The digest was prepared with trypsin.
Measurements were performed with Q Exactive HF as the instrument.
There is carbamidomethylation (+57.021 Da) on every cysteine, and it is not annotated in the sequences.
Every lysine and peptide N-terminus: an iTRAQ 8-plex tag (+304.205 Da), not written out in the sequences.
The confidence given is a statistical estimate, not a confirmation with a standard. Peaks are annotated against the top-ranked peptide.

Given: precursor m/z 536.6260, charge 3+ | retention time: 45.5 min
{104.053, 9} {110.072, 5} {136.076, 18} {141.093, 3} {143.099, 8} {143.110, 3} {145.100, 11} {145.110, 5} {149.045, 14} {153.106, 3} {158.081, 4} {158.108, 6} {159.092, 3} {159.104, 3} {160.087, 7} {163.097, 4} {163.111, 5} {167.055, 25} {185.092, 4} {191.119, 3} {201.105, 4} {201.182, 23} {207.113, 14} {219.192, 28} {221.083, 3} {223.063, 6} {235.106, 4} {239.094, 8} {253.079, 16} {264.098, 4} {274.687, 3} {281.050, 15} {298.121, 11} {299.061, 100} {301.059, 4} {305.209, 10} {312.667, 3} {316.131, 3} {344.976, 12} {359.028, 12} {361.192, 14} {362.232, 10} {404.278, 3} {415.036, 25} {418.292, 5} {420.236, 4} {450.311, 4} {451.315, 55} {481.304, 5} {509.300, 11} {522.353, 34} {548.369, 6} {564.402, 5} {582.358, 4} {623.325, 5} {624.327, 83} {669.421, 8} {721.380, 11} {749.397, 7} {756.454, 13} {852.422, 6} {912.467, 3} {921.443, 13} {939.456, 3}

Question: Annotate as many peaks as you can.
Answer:
ion	m/z
y(1)	451.315
y(2)	522.353
y(3)	669.421
y(4)	756.454
b(1)	362.232
b(2)	509.300
b(3)	624.327
b(4)	721.380
b(5)	852.422
b(6)	939.456
b(6)-H2O	921.443
a(2)	481.304
internal PMS-H2O	298.121
internal PMS	316.131
imm. M	104.053
intact tag	305.209

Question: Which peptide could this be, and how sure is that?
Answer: GFDPMSFAK
Probability: 99%
Competing matches: nothing close

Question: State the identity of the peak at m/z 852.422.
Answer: Ion b(5) is the peak at m/z 852.422: the first 5 residues (GFDPM), charge 1+.